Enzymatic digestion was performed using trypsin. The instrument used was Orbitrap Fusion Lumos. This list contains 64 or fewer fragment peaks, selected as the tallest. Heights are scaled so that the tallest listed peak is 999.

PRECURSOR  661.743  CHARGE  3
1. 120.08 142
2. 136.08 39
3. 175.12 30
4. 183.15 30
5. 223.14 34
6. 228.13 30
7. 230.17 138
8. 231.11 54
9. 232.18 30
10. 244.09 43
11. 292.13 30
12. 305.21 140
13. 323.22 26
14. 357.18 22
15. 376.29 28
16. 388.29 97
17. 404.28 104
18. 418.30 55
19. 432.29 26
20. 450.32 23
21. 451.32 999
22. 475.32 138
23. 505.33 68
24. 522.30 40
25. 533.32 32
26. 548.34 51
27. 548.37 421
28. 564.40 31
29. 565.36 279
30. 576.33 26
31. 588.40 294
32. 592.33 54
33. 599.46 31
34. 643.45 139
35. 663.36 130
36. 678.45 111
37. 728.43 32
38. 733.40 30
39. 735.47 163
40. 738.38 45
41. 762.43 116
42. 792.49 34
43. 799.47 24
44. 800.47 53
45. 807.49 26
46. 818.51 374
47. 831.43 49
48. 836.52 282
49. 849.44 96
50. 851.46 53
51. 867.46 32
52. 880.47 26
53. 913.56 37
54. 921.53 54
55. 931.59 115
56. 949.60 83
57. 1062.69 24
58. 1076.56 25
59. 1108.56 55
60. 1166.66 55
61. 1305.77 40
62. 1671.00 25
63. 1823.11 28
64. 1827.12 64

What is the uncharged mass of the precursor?
A neutral mass of 1982.207 Da follows from (m/z − 1.00728) × 3.

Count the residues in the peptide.
12 amino acid residues.

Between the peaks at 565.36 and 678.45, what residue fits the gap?
Subtraction gives 113.09, which matches the residue mass of leucine or isoleucine (L/I) (113.08).

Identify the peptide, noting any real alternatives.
{"[TMTpro]-VAIFTLINEINK[TMTpro]": "secure"}

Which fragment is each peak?
* 451.32 = y1
* 565.36 = y2
* 678.45 = y3
* 807.49 = y4
* 921.53 = y5
* 404.28 = b1
* 475.32 = b2
* 588.40 = b3
* 735.47 = b4
* 836.52 = b5
* 949.60 = b6
* 1062.69 = b7
* 1305.77 = b9
* 548.34 = y2-NH3
* 818.51 = b5-H2O
* 931.59 = b6-H2O
* 376.29 = a1
* 228.13 = IN internal
* 244.09 = NE internal
* 357.18 = INE internal
* 120.08 = imm F
* 305.21 = tag ion

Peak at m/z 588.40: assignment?
m/z 588.40 is due to b3, that is, the first 3 residues (VAI), charge 1+.

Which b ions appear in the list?
b1, b2, b3, b4, b5, b6, b7 and b9.

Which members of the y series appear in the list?
y1, y2, y3, y4 and y5.